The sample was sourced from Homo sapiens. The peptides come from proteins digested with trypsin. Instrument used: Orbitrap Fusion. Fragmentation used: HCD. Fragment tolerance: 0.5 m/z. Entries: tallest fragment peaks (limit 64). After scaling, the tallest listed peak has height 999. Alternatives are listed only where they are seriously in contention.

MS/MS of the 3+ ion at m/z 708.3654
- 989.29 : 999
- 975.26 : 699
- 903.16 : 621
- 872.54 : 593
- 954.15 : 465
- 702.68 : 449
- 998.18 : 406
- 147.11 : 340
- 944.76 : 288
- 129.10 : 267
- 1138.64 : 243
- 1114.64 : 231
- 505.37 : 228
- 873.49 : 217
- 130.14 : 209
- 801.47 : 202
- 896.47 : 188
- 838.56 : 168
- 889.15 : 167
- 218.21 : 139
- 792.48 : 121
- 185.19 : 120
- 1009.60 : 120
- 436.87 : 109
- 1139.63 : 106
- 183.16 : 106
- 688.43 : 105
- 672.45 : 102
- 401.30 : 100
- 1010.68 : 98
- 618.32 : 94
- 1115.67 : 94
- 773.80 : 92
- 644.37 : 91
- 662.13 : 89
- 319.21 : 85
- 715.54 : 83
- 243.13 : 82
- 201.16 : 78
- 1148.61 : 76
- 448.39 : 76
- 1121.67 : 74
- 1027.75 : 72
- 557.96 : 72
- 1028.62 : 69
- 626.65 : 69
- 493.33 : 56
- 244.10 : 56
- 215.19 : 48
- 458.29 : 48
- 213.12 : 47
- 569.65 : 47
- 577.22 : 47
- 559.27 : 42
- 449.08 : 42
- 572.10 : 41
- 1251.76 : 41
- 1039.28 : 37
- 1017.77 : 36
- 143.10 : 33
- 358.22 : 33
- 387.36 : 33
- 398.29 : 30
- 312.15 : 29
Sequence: AAERIMEAIELYREETAK
Estimated confidence: 0.99
Elemental formula: C91H151N25O31S
Mass error: +0.7 ppm
Explained intensity: 68%
Bond coverage: 13 of 17
Source protein: WD repeat-containing protein 3 (WDR3, Q9UNX4)
Location: 756-773
Species: Homo sapiens
Order not shown by the fragments: R4-M6, Y12-R13
Ions assigned: {"989.29": "b(17)^2", "903.16": "b(15)^2", "872.54": "b(8)", "702.68": "parent-18^3", "147.11": "y(1)", "944.76": "b(16)-18^2", "129.10": "y(1)-18", "1138.64": "y(9)", "1114.64": "b(10)", "505.37": "y(8)^2", "873.49": "b(8) iso1", "801.47": "b(7)", "896.47": "y(7)", "838.56": "b(14)^2", "218.21": "y(2)", "1009.60": "y(8)", "436.87": "b(8)^2", "1139.63": "y(9) iso1", "672.45": "b(6)", "401.30": "b(7)^2", "1010.68": "y(8) iso1", "618.32": "y(15)^3", "1115.67": "b(10) iso1", "773.80": "b(13)^2", "644.37": "a(6)", "662.13": "y(11)^2", "319.21": "y(3)", "201.16": "y(2)-17", "448.39": "y(4)", "1121.67": "y(9)-17", "557.96": "b(10)^2", "626.65": "y(10)^2", "493.33": "b(9)^2", "577.22": "y(5)", "1251.76": "y(10)", "1017.77": "y(17)-18^2", "143.10": "b(2)"}